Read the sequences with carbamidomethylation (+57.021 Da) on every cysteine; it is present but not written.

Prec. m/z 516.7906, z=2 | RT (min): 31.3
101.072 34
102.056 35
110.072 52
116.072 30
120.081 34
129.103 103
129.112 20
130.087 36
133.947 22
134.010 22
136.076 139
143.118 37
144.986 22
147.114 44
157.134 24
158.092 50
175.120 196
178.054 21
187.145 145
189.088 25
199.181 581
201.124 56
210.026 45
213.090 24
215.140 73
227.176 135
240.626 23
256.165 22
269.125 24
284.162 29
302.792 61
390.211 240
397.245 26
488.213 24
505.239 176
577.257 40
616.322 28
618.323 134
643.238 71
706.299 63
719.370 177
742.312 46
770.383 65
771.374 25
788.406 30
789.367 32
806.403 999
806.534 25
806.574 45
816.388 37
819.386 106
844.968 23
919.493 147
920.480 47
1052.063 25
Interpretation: ILSTIDSQR
Estimated probability: 99%
Runners-up: none found
Modifications: none
Chemical formula: C43H77N13O16
Calculated monoisotopic mass: 1031.5611 Da
Precursor mass error: +5.3 ppm
Explained intensity: 67%
Bond coverage: 7 of 8
Order not fixed by the main ion series: S7-Q8
Interpreted peaks:
101.072 34 imm(Q)
102.056 35 unassigned
110.072 52 unassigned
116.072 30 unassigned
120.081 34 unassigned
129.103 103 unassigned
129.112 20 unassigned
130.087 36 unassigned
133.947 22 unassigned
134.010 22 unassigned
136.076 139 unassigned
143.118 37 unassigned
144.986 22 unassigned
147.114 44 unassigned
157.134 24 unassigned
158.092 50 y(1)-NH3
175.120 196 y(1)
178.054 21 unassigned
187.145 145 internal TI-CO
189.088 25 internal ST
199.181 581 a(2)
201.124 56 internal LS
210.026 45 unassigned
213.090 24 unassigned
215.140 73 internal TI
227.176 135 b(2)
240.626 23 unassigned
256.165 22 unassigned
269.125 24 unassigned
284.162 29 unassigned
302.792 61 unassigned
390.211 240 y(3)
397.245 26 b(4)-H2O
488.213 24 y(4)-NH3
505.239 176 y(4)
577.257 40 unassigned
616.322 28 unassigned
618.323 134 y(5)
643.238 71 unassigned
706.299 63 unassigned
719.370 177 y(6)
742.312 46 unassigned
770.383 65 unassigned
771.374 25 unassigned
788.406 30 unassigned
789.367 32 unassigned
806.403 999 y(7)
806.534 25 unassigned
806.574 45 unassigned
816.388 37 unassigned
819.386 106 unassigned
844.968 23 unassigned
919.493 147 y(8)
920.480 47 unassigned
1052.063 25 unassigned

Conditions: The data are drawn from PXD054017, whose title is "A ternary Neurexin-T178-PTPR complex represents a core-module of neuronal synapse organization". Organisms in this study: Mus musculus and Rattus norvegicus. Proteolysis: trypsin. The technique used to fragment the peptides was HCD.